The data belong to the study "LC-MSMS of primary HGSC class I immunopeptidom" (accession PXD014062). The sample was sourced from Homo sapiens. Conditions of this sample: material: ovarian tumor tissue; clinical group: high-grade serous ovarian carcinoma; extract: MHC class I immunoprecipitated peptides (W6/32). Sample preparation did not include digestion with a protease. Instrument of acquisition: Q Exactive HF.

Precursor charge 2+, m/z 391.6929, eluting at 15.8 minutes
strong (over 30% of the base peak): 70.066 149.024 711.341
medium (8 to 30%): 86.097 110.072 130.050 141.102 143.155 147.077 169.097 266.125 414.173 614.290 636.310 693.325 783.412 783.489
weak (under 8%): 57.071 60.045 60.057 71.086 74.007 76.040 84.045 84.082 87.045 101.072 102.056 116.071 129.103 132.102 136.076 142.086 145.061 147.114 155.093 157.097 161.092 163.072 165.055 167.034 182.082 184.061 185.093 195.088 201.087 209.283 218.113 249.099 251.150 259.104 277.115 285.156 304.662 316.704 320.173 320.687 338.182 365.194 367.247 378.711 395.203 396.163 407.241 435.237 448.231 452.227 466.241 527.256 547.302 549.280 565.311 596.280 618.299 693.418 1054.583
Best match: APSIHGGSG
Posterior probability: 99%
Lower-ranked matches: none close
PTMs: none
Calculated monoisotopic mass: 781.3719 Da
Backbone bonds with an ion: 7 of 8
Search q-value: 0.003
Protein match: Keratin, type I cytoskeletal 19 (KRT19, P08727)
Residues: 33-41
Taxon: Homo sapiens
Measured neutral mass: 781.371 Da
Explained peaks: 60.045 is immonium S, 70.066 is immonium P, 76.040 is y1, 86.097 is immonium L/I, 110.072 is immonium H, 141.102 is a2, 145.061 is y2-H2O, 157.097 is PS-CO internal, 163.072 is y2, 169.097 is b2, 185.093 is PS internal, 195.088 is HG internal, 251.150 is IH internal, 259.104 is y4-H2O, 277.115 is y4, 320.173 is SIH-H2O internal, 338.182 is SIH internal, 365.194 is IHGG internal, 395.203 is SIHG internal, 396.163 is y5-H2O, 414.173 is y5, 435.237 is PSIH internal, 527.256 is y6, 549.280 is PSIHGG internal, 596.280 is y7-H2O, 614.290 is y7, 711.341 is y8